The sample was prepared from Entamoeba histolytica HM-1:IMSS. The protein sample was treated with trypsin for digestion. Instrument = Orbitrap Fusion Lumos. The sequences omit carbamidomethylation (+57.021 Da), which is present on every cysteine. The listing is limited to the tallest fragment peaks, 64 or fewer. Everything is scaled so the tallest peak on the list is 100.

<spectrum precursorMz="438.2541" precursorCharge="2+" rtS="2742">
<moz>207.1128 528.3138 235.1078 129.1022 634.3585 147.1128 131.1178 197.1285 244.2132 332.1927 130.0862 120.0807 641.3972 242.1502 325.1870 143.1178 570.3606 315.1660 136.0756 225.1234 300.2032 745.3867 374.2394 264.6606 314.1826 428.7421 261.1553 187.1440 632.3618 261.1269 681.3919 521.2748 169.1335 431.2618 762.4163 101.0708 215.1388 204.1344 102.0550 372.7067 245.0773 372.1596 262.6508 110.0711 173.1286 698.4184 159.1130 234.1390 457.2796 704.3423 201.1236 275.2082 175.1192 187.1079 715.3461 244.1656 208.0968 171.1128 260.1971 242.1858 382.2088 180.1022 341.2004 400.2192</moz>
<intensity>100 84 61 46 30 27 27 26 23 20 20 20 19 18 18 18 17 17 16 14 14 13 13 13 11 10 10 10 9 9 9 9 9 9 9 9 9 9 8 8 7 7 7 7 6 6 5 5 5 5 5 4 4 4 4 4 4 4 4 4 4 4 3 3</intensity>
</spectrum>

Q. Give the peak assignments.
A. 101.0708 imm(Q) | 129.1022 y1-H2O+ | 130.0862 y1-NH3+ | 147.1128 y1+ | 225.1234 b2-NH3+ | 242.1502 b2+ | 261.1553 y2+ | 374.2394 y3+ | 457.2796 y4-CH4SO+ | 521.2748 y4+ | 570.3606 y5-CH4SO+ | 634.3585 y5+ | 698.4184 y6-CH4SO+ | 745.3867 y6-NH3+ | 762.4163 y6+

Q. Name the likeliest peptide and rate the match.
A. LQIM[Oxidation]LNK [0.99]
Likely co-fragmented peptide: SFIPVQGK (2+), giving 204.1344 y2+ | 235.1078 b2+ | 332.1927 y3+ | 431.2618 y4+ | 528.3138 y5+ | 641.3972 y6+